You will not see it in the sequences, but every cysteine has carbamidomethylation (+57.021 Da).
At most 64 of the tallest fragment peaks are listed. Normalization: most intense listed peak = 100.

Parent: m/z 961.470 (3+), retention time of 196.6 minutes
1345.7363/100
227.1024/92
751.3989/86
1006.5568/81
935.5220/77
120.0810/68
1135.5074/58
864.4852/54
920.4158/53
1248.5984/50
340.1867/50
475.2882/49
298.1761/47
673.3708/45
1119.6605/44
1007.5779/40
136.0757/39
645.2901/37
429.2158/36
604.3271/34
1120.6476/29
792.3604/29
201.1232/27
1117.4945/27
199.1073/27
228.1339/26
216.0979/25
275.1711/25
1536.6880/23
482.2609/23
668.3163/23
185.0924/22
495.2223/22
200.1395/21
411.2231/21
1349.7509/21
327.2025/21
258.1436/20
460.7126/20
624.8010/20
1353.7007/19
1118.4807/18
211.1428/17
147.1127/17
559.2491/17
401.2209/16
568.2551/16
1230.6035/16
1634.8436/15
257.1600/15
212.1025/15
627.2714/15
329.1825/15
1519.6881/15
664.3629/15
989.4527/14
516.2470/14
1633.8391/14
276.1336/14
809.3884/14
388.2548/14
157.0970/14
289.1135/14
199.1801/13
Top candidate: SPLMSEFQSQISSN[Deamidated]PELAAIFESIQK
P(correct): 0.50
Could also be: SPLMSEFQSQISSNPELAAIFESIQK isolated at M+1 [0.40]
Protein match: Cullin-associated NEDD8-dissociated protein 1 (CAND1, Q86VP6)
Species: Homo sapiens
Precursor neutral mass: 2881.388 Da
Labelled peaks (first sequence):
1345.7363/100 = y12
227.1024/92 = int(PE)
751.3989/86 = y6
1006.5568/81 = y9
935.5220/77 = y8
120.0810/68 = immonium F
1135.5074/58 = b10
864.4852/54 = y7
920.4158/53 = b8
1248.5984/50 = b11
340.1867/50 = int(PEL)
475.2882/49 = y4
298.1761/47 = b3
673.3708/45 = y12++
1119.6605/44 = ?
1007.5779/40 = ?
136.0757/39 = ?
645.2901/37 = b6
429.2158/36 = b4
604.3271/34 = y5
1120.6476/29 = ?
792.3604/29 = b7
201.1232/27 = int(IS)
1117.4945/27 = b10-H2O
199.1073/27 = int(PE-CO)
228.1339/26 = ?
216.0979/25 = int(QS)
275.1711/25 = y2
1536.6880/23 = ?
482.2609/23 = int(PELAA)
668.3163/23 = ?
185.0924/22 = b2
495.2223/22 = ?
200.1395/21 = ?
411.2231/21 = int(PELA)
1349.7509/21 = ?
327.2025/21 = ?
258.1436/20 = y2-NH3
460.7126/20 = ?
624.8010/20 = ?
1353.7007/19 = ?
1118.4807/18 = b10-NH3
211.1428/17 = int(PL)
147.1127/17 = y1
559.2491/17 = ?
401.2209/16 = a4
568.2551/16 = ?
1230.6035/16 = ?
1634.8436/15 = y15
257.1600/15 = y2-H2O
212.1025/15 = ?
627.2714/15 = ?
329.1825/15 = int(SQI)
1519.6881/15 = b14-H2O
664.3629/15 = y12-H2O++
989.4527/14 = ?
516.2470/14 = b5
1633.8391/14 = ?
276.1336/14 = int(FQ)
809.3884/14 = ?
388.2548/14 = y3
157.0970/14 = a2
289.1135/14 = ?
199.1801/13 = ?

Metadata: The sample was sourced from Homo sapiens. Sample details: material: cells; time: 8 h chase. The sample was digested using trypsin. Fragmented using HCD.